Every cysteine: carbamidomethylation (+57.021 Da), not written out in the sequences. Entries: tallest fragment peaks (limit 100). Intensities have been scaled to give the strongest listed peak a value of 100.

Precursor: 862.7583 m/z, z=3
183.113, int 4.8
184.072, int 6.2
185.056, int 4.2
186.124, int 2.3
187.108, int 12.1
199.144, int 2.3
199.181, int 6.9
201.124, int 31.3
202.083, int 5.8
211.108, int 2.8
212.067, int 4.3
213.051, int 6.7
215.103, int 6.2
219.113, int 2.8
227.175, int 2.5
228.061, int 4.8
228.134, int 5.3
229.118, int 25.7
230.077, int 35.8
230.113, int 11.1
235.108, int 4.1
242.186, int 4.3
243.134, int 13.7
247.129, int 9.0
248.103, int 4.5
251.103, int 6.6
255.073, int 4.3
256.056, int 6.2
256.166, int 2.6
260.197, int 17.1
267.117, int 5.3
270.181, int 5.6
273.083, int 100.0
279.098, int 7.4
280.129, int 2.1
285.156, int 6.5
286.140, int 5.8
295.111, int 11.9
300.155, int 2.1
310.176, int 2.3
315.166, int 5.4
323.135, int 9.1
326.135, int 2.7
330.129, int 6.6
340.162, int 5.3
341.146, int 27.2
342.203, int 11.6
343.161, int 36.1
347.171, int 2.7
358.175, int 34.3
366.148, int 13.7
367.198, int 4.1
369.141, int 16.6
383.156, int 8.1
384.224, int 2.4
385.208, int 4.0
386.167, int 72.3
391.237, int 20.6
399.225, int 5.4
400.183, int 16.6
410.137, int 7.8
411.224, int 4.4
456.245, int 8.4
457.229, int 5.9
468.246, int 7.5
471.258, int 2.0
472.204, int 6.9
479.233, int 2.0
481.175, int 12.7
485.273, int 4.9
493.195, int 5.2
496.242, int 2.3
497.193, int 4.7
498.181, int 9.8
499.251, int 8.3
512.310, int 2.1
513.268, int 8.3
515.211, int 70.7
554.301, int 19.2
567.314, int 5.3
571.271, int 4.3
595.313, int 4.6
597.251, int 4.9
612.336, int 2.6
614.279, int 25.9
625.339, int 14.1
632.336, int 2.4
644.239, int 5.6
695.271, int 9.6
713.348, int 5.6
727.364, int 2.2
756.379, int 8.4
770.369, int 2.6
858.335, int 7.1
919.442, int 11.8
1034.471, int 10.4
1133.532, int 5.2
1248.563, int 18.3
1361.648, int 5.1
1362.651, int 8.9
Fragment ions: 260.20 y2, 391.24 y3, 554.30 y4, 625.34 y5, 756.38 y6, 919.44 y7, 1034.47 y8, 1133.53 y9, 1248.56 y10, 1361.65 y11, 273.08 b2, 386.17 b3, 515.21 b4, 614.28 b5, 713.35 b6, 770.37 b7, 242.19 y2-H2O, 255.07 b2-H2O, 256.06 b2-NH3, 369.14 b3-NH3, 498.18 b4-NH3, 597.25 b5-NH3, 358.18 a3, 187.11 internal-DV-CO, 199.14 internal-VV, 199.18 internal-LI-CO, 201.12 internal-DI-CO, 202.08 internal-ND-CO, 215.10 internal-DV, 227.18 internal-LI, 228.13 internal-IN, 229.12 internal-DI, 230.08 internal-ND, 235.11 internal-AY, 243.13 internal-IE, 251.10 internal-DY-CO, 256.17 internal-VVG, 267.12 internal-YM-CO, 270.18 internal-VGI, 279.10 internal-DY, 285.16 internal-GIN, 295.11 internal-YM, 330.13 internal-DVD, 342.20 internal-IEV, 343.16 internal-IND, 366.15 internal-YMA, 384.22 internal-VGIN, 385.21 internal-EVVG, 400.18 internal-GIND, 410.14 internal-DYM, 456.25 internal-INDL, 457.23 internal-DIEV, 479.23 internal-AYML, 481.18 internal-DYMA, 493.20 internal-DVDY, 497.19 internal-MAYM
Match: [+43.0058]-NDIEVVGINDLIDVDYMAYMLK (fair, 80%)
Observed mass: 2585.253 Da

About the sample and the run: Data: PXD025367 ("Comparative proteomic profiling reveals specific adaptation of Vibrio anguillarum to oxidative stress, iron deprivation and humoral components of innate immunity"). Source species: Vibrio anguillarum. The protease used was trypsin. Instrument: Q Exactive (fragmentation by HCD).